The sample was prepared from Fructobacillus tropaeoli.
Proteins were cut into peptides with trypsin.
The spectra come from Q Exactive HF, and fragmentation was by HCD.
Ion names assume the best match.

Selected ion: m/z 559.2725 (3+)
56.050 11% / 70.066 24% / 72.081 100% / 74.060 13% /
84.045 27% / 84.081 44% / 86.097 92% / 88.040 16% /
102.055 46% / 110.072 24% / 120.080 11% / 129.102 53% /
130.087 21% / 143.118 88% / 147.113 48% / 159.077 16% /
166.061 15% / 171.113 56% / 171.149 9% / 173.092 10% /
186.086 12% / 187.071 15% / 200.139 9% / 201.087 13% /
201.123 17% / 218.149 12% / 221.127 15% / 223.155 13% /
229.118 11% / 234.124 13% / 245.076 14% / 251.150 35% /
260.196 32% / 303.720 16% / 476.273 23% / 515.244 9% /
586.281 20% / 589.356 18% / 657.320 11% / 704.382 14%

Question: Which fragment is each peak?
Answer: 74.060 (y1^2+) | 84.045 (imm E-H2O) | 84.081 (imm K-NH3) | 86.097 (imm L/I) | 88.040 (imm D) | 102.055 (imm E) | 129.102 (y1-H2O) | 130.087 (y1-NH3) | 147.113 (y1) | 200.139 (b2) | 260.196 (y2) | 476.273 (y4) | 515.244 (b5) | 586.281 (b6) | 589.356 (y5) | 657.320 (b7) | 704.382 (y6)

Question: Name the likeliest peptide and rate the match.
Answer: AKEDAAAEDADLTDLK [0.99]

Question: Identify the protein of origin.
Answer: Chaperone protein DnaK (dnaK, A0ABN9YJH5), residues 546 to 561.

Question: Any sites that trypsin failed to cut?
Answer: Missed sites: 1, after K2.

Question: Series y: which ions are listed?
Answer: y1, y2, y4, y5 and y6.

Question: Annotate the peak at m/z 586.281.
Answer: Peak at m/z 586.281, assigned b6: the first 6 residues (AKEDAA), charge 1+.